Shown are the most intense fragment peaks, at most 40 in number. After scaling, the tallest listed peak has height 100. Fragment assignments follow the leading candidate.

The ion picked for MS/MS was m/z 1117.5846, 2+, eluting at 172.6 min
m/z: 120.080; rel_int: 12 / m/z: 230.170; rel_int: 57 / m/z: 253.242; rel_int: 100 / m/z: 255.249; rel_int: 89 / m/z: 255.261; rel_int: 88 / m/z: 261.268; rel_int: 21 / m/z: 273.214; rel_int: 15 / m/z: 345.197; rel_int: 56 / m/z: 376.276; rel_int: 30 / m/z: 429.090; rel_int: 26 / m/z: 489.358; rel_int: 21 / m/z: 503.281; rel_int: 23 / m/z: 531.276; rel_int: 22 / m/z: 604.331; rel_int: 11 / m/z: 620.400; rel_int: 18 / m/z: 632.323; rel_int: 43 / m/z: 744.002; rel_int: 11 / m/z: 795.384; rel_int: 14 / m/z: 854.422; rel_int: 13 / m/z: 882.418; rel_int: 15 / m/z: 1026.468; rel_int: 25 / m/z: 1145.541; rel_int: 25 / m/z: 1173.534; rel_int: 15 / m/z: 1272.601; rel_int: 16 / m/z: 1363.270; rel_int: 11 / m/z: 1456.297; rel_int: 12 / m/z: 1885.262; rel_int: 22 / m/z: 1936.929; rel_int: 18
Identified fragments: y1+ +K[+229.1629] 376.276, y2+ +I 489.358, y3+ +M 620.400, b1+ +[+229.1629]-D 345.197, b2+ +W 531.276, b3+ +T 632.323, b4+ +Y 795.384, b5+ +S 882.418, b7+ +SG 1026.468, b8+ +F 1173.534, b9+ +V 1272.601, a2+ 503.281, a3+ 604.331, a5+ 854.422, a8+ 1145.541, immonium F 120.080, cleaved tag 230.170
Best match: [+229.1629]-DWTYSSGFVNLDMIK[+229.1629]
Conf.: 99%
Also possible: none in contention
Modifications: a TMT 6/10/11-plex tag on the N-terminus and a TMT 6/10/11-plex tag on K15
Elemental formula: C97[13C]8H158N20[15N]2O29S
Monoisotopic mass: 2233.1495 Da
Precursor error: +2.3 ppm
Cleavages seen: 11 of 14
From protein: NADH-cytochrome b5 reductase (A0A3Q2EK63)
Observed mass: 2233.155 Da

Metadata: The sample originates from Cyprinodon variegatus. Experimental condition: run type: fraction series; material: liver; sex: male; TMT mix: 5 ethinyl estradiol 100 ng/L pools and 5 solvent control (DMSO) pools; time: 7 days exposure. Peptides were produced with trypsin as the protease. Measured on LTQ Orbitrap Elite.